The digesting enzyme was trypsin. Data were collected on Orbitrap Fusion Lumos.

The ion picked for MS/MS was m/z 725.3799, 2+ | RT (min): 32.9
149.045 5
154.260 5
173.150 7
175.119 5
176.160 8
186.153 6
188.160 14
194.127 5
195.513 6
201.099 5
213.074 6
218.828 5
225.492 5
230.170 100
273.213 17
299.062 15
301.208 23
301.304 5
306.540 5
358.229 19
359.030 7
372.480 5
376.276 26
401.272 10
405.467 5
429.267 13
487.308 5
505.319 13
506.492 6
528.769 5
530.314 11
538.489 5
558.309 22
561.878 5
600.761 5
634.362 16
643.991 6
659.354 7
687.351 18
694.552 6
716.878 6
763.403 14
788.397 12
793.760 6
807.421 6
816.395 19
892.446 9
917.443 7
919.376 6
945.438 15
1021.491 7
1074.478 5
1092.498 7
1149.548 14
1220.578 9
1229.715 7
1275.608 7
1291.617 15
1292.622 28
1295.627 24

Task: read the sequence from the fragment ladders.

In neutral form, the 2+ precursor at m/z 725.3799 has a mass of 1448.745 Da.

The y ions, taken from the C-terminus, build up from water plus a proton (19.018):
y1 376.276: +357.258 = K(+229.16)
y2 505.319: +129.043 = E
y3 634.362: +129.043 = E
y4 763.403: +129.041 = E
y5 892.446: +129.043 = E
y6 1021.491: +129.045 = E
y ion 1149.548: +128.057 = possibly Q, or A + G (order not shown)
MH+ minus the last y ion: 300.20 = A with the terminal +229.16

b ions read from the N-terminal end; the starting point is a proton (1.007):
b1 301.208: +300.201 = A with the terminal +229.16
b2 358.229: +57.021 = G
b3 429.267: +71.038 = A
b4 558.309: +129.042 = E
b5 687.351: +129.042 = E
b6 816.395: +129.044 = E
b7 945.438: +129.043 = E
b8 1074.478: +129.040 = E
From the final b ion to the whole peptide (MH+ minus water): 357.26 = K(+229.16)

The matched peptide reads [TMT6plex]-AGAEEEEEK[TMT6plex] and has a calculated mass of 1448.740 Da.

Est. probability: 99%
Peak labels:
ion	m/z
tag ion	230.17
a1	273.21
b1	301.21
b2	358.23
y1	376.28
a3	401.27
b3	429.27
y2-H2O	487.31
y2	505.32
a4	530.31
b4	558.31
y3	634.36
a5	659.35
b5	687.35
y4	763.40
a6	788.40
b6	816.40
y5	892.45
a7	917.44
b7	945.44
y6	1021.49
b8	1074.48
y8	1149.55